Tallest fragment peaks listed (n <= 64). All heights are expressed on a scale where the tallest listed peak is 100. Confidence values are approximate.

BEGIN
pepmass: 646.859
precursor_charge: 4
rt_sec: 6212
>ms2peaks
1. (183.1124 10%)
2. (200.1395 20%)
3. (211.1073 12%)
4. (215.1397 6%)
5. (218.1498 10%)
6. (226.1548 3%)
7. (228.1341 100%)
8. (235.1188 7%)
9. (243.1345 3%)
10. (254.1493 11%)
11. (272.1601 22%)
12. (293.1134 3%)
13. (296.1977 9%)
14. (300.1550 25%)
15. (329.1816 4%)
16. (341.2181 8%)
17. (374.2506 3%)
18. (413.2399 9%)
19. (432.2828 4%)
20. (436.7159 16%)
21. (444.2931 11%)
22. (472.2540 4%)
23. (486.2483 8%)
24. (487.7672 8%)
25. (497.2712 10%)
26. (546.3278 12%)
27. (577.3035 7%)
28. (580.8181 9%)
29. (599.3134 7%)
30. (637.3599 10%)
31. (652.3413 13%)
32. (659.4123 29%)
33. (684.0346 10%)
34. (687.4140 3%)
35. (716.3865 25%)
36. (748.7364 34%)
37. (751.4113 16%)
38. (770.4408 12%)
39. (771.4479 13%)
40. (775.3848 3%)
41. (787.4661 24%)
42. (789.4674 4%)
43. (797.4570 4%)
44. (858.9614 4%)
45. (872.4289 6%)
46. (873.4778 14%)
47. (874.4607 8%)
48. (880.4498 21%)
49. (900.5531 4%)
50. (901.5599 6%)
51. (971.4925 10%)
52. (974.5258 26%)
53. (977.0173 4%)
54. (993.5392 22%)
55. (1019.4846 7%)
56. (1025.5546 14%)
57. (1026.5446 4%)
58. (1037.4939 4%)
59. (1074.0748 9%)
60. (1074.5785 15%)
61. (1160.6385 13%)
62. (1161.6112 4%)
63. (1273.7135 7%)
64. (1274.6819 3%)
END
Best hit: INIPPPHVTNEVISVTGEKDGVLR, almost certain, 99%
Elemental formula: C114H190N32O36 | Share of listed intensity explained: 48% | Bond coverage: 13 of 23 | Species: Caenorhabditis elegans | Measured neutral mass: 2583.407 Da | Residues the ladder does not order: I1-N2, H7-V8, T9-N10, E11-V12, S14-V15, G17-E18, K19-D20, G21-R24
Explained peaks: 444.2931 y4, 687.4140 y6, 873.4778 y8, 974.5258 y9, 487.7672 y9²⁺, 580.8181 y11²⁺, 1273.7135 y12, 637.3599 y12²⁺, 751.4113 y14²⁺, 858.9614 y16²⁺, 977.0173 y18²⁺, 1025.5546 y19²⁺, 684.0346 y19³⁺, 1074.0748 y20²⁺, 716.3865 y20³⁺, 748.7364 y21³⁺, 228.1341 b2, 341.2181 b3, 211.1073 b2-NH3, 200.1395 a2, 235.1188 internal PH, 1074.5785 y20²⁺ iso1
Probable second peptide in the scan: IGTIYEGTSNIQLNTIAK (3+, m/z 646.02): 218.1498 y2, 272.1601 b3, 432.2828 y4, 546.3278 y5, 659.4123 y6, 787.4661 y7, 900.5531 y8

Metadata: The sample derives from Caenorhabditis elegans. The study asks how C. elegans encodes a learned salt concentration, and seeks neuronal targets of the kinase PKC-1. Neuron-specific proteins were biotinylated by pan-neuronal TurboID and enriched with streptavidin. Total and phosphopeptide profiles were then compared between pkc-1 loss-of-function mutants and worms expressing gain-of-function pkc-1 pan-neuronally, in triplicate. Sample conditions: material: whole animals, neuronal proteins labelled by TurboID; genotype: pan-neuronal pkc-1(A160E) gain of function; pan-neuronal TurboID; time: young adult; extract: streptavidin-enriched proteins, total peptides. Proteins were cut into peptides with trypsin. Instrument = Q Exactive HF; fragmentation = HCD.